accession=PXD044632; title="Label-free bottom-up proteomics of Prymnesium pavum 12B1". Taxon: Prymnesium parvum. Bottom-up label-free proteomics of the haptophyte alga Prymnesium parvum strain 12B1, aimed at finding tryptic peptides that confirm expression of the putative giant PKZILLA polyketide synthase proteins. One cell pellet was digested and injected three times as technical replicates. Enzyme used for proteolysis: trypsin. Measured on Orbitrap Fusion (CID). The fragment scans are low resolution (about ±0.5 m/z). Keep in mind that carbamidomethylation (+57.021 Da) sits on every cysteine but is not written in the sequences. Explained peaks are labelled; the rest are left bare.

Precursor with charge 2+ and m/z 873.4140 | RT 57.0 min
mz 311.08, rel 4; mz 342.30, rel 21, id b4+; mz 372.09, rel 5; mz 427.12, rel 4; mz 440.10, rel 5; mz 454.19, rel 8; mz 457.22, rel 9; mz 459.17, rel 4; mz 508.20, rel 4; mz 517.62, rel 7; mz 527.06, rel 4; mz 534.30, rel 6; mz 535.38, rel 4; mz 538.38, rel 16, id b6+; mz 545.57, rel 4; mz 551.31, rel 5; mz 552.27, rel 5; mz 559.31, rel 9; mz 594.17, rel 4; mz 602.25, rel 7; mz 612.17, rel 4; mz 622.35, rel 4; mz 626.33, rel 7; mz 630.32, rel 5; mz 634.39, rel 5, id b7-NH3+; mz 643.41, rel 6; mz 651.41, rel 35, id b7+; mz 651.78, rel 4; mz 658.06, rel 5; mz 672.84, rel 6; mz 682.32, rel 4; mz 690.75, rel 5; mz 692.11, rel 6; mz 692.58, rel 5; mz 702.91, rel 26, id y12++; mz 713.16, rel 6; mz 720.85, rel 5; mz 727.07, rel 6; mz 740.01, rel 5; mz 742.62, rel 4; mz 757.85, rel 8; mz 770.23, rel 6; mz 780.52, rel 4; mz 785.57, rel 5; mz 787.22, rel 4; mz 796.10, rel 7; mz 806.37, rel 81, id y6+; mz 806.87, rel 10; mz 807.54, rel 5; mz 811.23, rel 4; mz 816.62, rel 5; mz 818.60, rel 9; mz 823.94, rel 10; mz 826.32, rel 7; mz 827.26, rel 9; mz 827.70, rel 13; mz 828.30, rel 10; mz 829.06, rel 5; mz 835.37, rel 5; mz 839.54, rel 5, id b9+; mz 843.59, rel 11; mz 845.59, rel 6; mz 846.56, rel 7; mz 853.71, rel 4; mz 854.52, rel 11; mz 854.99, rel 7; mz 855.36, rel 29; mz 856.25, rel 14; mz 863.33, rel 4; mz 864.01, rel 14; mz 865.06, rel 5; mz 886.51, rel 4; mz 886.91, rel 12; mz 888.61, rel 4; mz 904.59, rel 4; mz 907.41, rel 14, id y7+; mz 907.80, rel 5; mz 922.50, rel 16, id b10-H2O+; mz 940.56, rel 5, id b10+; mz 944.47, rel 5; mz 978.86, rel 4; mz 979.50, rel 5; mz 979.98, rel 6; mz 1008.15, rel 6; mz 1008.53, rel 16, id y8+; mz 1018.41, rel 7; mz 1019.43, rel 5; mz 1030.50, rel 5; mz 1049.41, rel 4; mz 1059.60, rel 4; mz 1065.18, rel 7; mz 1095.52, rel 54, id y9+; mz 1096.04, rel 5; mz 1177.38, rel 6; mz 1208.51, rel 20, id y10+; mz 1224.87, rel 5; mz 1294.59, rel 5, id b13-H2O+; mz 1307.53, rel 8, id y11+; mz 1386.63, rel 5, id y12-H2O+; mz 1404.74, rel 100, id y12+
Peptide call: AAAQPVLSTTPDCCVR
Conf.: 99%
Precursor error: -5.8 ppm | Share of listed intensity explained: 45% | Bond coverage: 7 of 15 | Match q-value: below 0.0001 | From protein: Small-subunit processome Utp12 domain-containing protein (AB1Y20_009032, A0AB34K097) | Protein positions: 269-284 | Protein's organism: Prymnesium parvum | Order not shown by the fragments: A1-Q4, P11-R16